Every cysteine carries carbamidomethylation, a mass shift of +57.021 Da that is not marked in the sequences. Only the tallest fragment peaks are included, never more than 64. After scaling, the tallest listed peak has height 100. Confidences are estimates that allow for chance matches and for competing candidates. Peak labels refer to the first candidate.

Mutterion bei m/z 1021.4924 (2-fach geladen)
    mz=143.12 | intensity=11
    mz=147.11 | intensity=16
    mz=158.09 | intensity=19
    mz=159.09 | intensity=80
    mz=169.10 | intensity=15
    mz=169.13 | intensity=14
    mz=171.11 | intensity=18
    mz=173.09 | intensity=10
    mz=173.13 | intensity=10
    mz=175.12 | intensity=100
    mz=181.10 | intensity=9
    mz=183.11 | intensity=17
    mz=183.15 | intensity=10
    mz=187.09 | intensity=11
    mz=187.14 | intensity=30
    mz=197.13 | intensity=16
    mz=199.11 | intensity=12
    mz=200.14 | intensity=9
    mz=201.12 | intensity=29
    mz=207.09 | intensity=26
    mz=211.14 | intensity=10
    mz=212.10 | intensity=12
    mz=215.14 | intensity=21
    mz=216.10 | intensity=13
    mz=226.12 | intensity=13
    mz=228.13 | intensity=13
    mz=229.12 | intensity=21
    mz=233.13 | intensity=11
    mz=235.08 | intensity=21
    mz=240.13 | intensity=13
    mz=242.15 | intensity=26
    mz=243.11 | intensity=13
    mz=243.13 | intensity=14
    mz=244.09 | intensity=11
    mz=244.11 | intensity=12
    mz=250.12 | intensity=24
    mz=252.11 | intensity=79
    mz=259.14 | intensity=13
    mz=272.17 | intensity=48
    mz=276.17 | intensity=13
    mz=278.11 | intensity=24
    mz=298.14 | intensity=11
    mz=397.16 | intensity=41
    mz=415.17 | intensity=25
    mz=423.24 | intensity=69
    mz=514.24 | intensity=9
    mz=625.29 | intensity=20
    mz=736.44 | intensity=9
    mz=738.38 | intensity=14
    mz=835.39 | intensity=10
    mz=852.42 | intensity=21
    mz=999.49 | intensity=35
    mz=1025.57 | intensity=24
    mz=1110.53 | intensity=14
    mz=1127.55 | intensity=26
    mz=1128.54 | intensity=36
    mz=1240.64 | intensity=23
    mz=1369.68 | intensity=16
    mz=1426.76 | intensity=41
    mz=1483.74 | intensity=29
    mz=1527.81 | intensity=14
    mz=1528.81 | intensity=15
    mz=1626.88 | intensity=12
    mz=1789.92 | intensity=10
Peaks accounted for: 175.12 is y1 +R, 276.17 is y2 +T, 423.24 is y3 +F, 625.29 is y5 +SD, 738.38 is y6 +L, 852.42 is y7 +N, 999.49 is y8 +F, 1127.55 is y9 +Q, 1240.64 is y10 +I, 1369.68 is y11 +Q[Deamidated], 229.12 is b2 +LD, 158.09 is y1-NH3, 259.14 is y2-NH3, 1110.53 is y9-NH3, 298.14 is b3-H2O, 201.12 is a2, 159.09 is imm. W
Candidate: LDSGWNQ[Deamidated]IQFNLSDFTR, highly likely
PTMs: deamidation on Q7 | Calculated mass: 2040.9541 Da | Intensity explained: 37% | Bond coverage: 11 of 16 | Protein match: Cilia- and flagella-associated protein 20 (CFAP20, A8IU92) | Protein positions: 125-141 | Protein's organism: Chlamydomonas reinhardtii | Observed mass: 2040.970 Da

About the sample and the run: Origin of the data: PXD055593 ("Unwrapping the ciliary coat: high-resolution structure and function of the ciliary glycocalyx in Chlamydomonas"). The sample material stems from Chlamydomonas reinhardtii. The study characterises the ciliary glycocalyx of Chlamydomonas reinhardtii, whose main component is the mucin-like glycoprotein FMG1B, using cryo-EM, cryo-ET and proteomics, and compares wild type with fmg1b and fmg1a-fmg1b mutants. The runs deposited here are in-source CID LC-MS/MS analyses of isolated cilia from the wild-type strain, used to identify N-glycosites of FMG1B. Recorded for this sample: strain: M32; genotype: wild type; material: isolated cilia. The proteins had been digested by trypsin. How were the spectra acquired? On Q Exactive HF, using HCD.